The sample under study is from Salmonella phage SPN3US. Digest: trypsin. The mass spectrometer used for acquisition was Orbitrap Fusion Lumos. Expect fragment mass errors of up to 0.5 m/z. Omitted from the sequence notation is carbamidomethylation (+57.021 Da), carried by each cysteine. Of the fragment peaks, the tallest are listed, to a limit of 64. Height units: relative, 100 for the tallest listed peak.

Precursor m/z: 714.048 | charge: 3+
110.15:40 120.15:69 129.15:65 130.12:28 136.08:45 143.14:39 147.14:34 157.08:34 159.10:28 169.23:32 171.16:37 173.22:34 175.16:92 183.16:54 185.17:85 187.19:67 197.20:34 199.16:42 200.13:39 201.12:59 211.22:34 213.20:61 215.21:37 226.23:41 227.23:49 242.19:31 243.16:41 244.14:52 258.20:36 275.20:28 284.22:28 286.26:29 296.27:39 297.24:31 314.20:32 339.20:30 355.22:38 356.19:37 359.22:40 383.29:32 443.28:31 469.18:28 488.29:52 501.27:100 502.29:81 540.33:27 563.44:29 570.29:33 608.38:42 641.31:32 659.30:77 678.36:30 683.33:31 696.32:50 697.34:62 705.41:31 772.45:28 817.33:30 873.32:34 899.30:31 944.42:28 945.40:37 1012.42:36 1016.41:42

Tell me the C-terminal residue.
Lysine [K].

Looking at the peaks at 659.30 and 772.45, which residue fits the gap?
Delta = 113.15; match: leucine or isoleucine (L/I) (residue mass 113.08).

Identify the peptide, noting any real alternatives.
ISLEPQACLLAATLGTPEQK - secure, 99%

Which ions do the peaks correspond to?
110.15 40 unassigned
120.15 69 unassigned
129.15 65 y1-H2O
130.12 28 unassigned
136.08 45 unassigned
143.14 39 unassigned
147.14 34 y1
157.08 34 unassigned
159.10 28 unassigned
169.23 32 unassigned
171.16 37 unassigned
173.22 34 a2
175.16 92 unassigned
183.16 54 unassigned
185.17 85 unassigned
187.19 67 unassigned
197.20 34 unassigned
199.16 42 unassigned
200.13 39 unassigned
201.12 59 b2
211.22 34 unassigned
213.20 61 unassigned
215.21 37 unassigned
226.23 41 unassigned
227.23 49 unassigned
242.19 31 unassigned
243.16 41 unassigned
244.14 52 unassigned
258.20 36 unassigned
275.20 28 y2
284.22 28 unassigned
286.26 29 a3
296.27 39 unassigned
297.24 31 unassigned
314.20 32 b3
339.20 30 unassigned
355.22 38 unassigned
356.19 37 unassigned
359.22 40 unassigned
383.29 32 unassigned
443.28 31 b4
469.18 28 unassigned
488.29 52 unassigned
501.27 100 y4
502.29 81 unassigned
540.33 27 b5
563.44 29 b10 2+
570.29 33 unassigned
608.38 42 unassigned
641.31 32 unassigned
659.30 77 y6
678.36 30 unassigned
683.33 31 unassigned
696.32 50 unassigned
697.34 62 unassigned
705.41 31 unassigned
772.45 28 y7
817.33 30 unassigned
873.32 34 y8
899.30 31 b8
944.42 28 y9
945.40 37 unassigned
1012.42 36 b9
1016.41 42 unassigned

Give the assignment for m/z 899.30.
That's b8 at m/z 899.30, in other words the first 8 residues (ISLEPQAC), charge 1+.

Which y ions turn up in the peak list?
y1, y2, y4, y6, y7, y8 and y9.

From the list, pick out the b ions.
b2, b3, b4, b5, b8, b9 and b10.

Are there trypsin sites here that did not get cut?
No missed sites.